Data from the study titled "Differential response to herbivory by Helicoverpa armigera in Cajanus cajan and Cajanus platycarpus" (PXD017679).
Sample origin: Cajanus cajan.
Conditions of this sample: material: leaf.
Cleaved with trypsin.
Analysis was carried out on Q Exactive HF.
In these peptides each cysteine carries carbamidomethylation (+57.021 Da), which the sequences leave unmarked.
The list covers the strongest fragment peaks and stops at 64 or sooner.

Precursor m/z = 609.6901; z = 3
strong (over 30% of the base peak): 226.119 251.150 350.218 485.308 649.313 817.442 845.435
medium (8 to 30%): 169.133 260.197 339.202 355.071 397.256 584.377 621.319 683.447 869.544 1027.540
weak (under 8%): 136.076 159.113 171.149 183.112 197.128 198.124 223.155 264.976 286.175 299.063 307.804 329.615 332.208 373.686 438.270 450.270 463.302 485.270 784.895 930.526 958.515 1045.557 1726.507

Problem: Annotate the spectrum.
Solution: 260.197: y2+, 485.308: y4+, 584.377: y5+, 683.447: y6+, 869.544: y8+, 649.313: b5+, 373.686: b6++, 845.435: b7+, 958.515: b8+, 1045.557: b9+, 1027.540: b9-H2O+, 621.319: a5+, 817.442: a7+, 930.526: a8+, 169.133: int PV-CO, 197.128: int PV, 198.124: int PQ-CO, 226.119: int PQ, 286.175: int SVV, 339.202: int PQL, 438.270: int VPQL, 136.076: imm(Y)

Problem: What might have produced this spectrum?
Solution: YRPTMPVISVVVPQLK, probability 99%

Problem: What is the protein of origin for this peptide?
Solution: Pyruvate kinase (KK1_040365, A0A151R753), residues 428 to 443.